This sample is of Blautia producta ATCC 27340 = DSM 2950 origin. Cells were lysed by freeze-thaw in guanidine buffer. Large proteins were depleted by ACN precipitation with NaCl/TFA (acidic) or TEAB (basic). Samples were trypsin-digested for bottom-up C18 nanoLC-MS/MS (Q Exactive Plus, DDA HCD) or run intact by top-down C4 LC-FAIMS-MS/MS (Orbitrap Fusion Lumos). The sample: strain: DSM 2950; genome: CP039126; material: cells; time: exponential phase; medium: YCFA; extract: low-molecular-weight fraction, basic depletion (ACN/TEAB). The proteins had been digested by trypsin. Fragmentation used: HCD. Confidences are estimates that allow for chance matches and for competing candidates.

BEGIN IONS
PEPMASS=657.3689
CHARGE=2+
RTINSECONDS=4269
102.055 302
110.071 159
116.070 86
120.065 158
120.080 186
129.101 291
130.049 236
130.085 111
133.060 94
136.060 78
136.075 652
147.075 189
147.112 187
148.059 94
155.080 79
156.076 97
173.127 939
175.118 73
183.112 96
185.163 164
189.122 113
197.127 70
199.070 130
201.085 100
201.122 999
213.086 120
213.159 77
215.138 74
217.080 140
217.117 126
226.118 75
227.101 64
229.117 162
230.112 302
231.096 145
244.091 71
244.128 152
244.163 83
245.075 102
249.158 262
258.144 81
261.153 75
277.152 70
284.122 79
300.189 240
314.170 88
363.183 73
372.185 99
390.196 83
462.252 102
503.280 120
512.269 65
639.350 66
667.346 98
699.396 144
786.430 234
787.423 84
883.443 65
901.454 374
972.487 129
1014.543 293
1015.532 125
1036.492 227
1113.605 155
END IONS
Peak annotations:
147.112,y1 +K
261.153,y2 +N
390.196,y3 +E
503.280,y4 +I
699.396,y6 +PV
786.430,y7 +S
901.454,y8 +D
1014.543,y9 +I
1113.605,y10 +V
201.122,b2 +SI
300.189,b3 +V
129.101,y1-H2O
130.085,y1-NH3
244.128,y2-NH3
372.185,y3-H2O
883.443,y8-H2O
183.112,b2-H2O
173.127,a2
185.163,int(IV-CO)
197.127,int(PV)
213.159,int(IV)
229.117,int(ID)
244.091,int(EN)
102.055,Imm-E
Peptide: SIVIDSPVIENK
Reliability: secure, 99%
Elemental formula: C58H100N14O20
Bond coverage: 9 of 11
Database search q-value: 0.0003
Protein match: Uncharacterized protein (GXM18_12835, A0ABX6JC11)
Residues: 143-154
Order not shown by the fragments: S1-I2, P7-V8